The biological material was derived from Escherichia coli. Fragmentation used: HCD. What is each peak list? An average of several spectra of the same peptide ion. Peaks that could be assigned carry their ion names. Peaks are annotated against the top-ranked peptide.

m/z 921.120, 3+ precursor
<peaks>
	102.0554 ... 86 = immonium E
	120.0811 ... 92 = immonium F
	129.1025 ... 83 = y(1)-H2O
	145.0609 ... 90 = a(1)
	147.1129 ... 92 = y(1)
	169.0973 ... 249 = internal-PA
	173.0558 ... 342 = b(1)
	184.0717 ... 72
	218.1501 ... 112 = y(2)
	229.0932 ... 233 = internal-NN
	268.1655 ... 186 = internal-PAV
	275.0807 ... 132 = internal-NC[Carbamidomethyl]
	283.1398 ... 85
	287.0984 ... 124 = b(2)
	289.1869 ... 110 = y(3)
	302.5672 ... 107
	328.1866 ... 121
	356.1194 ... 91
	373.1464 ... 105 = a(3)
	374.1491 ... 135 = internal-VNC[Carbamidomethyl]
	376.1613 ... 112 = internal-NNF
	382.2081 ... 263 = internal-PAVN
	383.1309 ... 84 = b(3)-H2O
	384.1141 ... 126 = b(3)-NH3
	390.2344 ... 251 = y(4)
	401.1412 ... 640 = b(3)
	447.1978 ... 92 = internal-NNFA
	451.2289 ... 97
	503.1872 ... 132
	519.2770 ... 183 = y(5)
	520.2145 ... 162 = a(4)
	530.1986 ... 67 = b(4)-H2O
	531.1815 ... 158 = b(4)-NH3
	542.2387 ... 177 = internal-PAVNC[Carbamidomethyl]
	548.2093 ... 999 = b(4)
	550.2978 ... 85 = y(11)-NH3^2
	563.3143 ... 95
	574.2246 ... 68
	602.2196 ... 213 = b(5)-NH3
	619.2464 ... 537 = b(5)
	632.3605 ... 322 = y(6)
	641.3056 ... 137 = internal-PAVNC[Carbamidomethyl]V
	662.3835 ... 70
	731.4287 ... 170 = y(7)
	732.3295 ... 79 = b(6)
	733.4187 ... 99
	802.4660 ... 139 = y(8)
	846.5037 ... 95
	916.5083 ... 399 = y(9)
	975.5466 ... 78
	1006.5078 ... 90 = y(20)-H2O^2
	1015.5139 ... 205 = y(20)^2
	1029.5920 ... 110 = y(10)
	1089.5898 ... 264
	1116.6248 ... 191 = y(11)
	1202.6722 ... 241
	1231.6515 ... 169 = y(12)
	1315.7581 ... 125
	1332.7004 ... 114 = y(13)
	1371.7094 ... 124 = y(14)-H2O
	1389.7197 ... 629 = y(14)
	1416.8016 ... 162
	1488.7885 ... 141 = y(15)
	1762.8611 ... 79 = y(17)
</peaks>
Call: [Carbamyl]-ENNFALPAVNC[Carbamidomethyl]VGTDSINAVLETAAK (99%)
Formula: C117H189N33O42S; Monoisotopic mass: 2760.3389 Da; Intensity explained: 82%; Residues whose order the peaks leave open: P7-V9, N10-C11